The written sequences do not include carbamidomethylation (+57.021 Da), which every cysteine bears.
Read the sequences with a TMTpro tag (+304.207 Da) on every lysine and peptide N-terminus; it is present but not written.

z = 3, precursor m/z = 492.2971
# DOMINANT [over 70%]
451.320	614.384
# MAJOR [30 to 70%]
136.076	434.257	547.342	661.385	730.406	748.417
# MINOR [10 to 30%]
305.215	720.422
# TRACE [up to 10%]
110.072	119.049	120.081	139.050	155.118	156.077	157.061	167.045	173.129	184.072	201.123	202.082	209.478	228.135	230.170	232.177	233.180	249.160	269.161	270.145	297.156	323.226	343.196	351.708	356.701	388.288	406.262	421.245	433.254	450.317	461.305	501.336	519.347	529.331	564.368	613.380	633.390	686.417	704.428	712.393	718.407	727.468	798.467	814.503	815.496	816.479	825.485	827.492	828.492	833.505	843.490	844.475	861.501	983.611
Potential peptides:
  ELNSLYK: 0.50
  EINSLYK: 0.50
Leucine and isoleucine cannot be told apart here.
Explained peaks (best match): y1+ = 451.320 | y2+ = 614.384 | y3+ = 727.468 | y4+ = 814.503 | b1+ = 434.257 | b2+ = 547.342 | b3+ = 661.385 | b4+ = 748.417 | b5+ = 861.501 | b2-H2O+ = 529.331 | b4-H2O+ = 730.406 | b5-H2O+ = 843.490 | b5-NH3+ = 844.475 | a1+ = 406.262 | a2+ = 519.347 | a3+ = 633.390 | a4+ = 720.422 | a5+ = 833.505 | int. SL-CO = 173.129 | int. NS-H2O = 184.072 | int. SL = 201.123 | int. NS = 202.082 | int. LN = 228.135 | imm(Y) = 136.076 | cleaved tag = 305.215

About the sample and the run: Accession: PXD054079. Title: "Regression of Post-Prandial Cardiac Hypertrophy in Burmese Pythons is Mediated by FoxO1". This one is from Python bivittatus. Digestion enzyme: trypsin. Spectra from Q Exactive HF-X. Peaks come from MaxQuant's processed lists, in which most multiply charged fragments are given as 1+.